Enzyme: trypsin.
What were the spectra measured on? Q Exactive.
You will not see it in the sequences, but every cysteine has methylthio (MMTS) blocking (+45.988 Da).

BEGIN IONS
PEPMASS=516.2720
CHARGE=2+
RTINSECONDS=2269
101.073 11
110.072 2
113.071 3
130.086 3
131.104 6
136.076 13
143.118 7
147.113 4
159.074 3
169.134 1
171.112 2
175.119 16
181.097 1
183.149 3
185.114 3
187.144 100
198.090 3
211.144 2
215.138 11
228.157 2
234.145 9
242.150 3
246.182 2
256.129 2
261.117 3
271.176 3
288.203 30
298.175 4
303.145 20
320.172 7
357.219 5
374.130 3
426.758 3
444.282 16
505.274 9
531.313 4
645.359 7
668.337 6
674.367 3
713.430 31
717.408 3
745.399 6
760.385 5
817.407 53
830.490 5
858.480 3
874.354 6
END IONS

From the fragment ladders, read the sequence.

Precursor m/z = 516.2720, charge = 2+, neutral mass = 1030.529 Da.

Here is the y series, read from the C-terminus and starting from water plus a proton (19.018):
y1 147.113: +128.095 = K
y2 234.145: +87.032 = S
y4 444.282: +210.137 = a gap (could be L/I + P, in either order)
y5 531.313: +87.031 = S
y6 645.359: +114.046 = N
y7 760.385: +115.026 = D
y8 817.407: +57.022 = G
Remainder from the last y ion to MH+: 214.13 = a gap (could be L/I + T, in either order)

Combined: {214.13}GDNS{210.137}SK. These steps give only the mass of each gap.

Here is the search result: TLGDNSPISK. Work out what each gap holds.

Gap 214.13 -> TL (214.132)
Gap 210.137 -> PI (210.137)
Whole peptide: calculated 1030.529 Da, measured 1030.529.

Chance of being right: 0.99
Peak identities: y1-17 (130.086) | int. LG-28 (143.118) | y1 (147.113) | int. LG (171.112) | int. PI-28 (183.149) | a2 (187.144) | int. PI (211.144) | b2 (215.138) | y2 (234.145) | int. SPI (298.175) | int. GDNS (374.130) | y4 (444.282) | y5 (531.313) | y6 (645.359) | y7 (760.385) | y8 (817.407)